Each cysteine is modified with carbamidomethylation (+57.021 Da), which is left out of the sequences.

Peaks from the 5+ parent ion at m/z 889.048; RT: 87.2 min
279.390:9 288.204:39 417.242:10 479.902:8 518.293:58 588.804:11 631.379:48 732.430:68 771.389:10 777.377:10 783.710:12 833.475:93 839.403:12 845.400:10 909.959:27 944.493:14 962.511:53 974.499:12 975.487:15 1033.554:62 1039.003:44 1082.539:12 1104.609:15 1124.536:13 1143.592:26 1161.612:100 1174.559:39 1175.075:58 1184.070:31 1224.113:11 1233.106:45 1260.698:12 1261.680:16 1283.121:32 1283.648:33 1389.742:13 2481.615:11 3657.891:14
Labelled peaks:
288.204,y2 +LR
417.242,y3 +E
518.293,y4 +T
631.379,y5 +L
732.430,y6 +T
833.475,y7 +T
962.511,y8 +E
1033.554,y9 +A
1104.609,y10 +A
1161.612,y11 +G
1260.698,y12 +V
1389.742,y13 +E
588.804,b9(2+)
909.959,b14(2+)
974.499,b15(2+) +E
1039.003,b16(2+) +E
1082.539,b17(2+) +S
1233.106,b20(2+) +TTV
944.493,y8-H2O
1143.592,y11-H2O
1124.536,b18-NH3(2+)
1174.559,b19-H2O(2+)
1175.075,b19-NH3(2+)
1224.113,b20-H2O(2+)
Best match: KNREELDKYWSQQIEESTTVVTTQSAEVGAAETTLTELR (highly likely, 90%)
Chemical formula: C189H306N52O71; Monoisotopic mass: 4440.1932 Da; Species: Homo sapiens; Order not shown by the fragments: K1-Y9, W10-I14, T18-V20, V21-A26, L38-R39

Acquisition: The biological material was derived from Homo sapiens. Recorded for this sample: material: cultured colon cancer cells; method: Q Exactive LC-MS/MS. Protease for the digest: trypsin. The fragmentation method was HCD.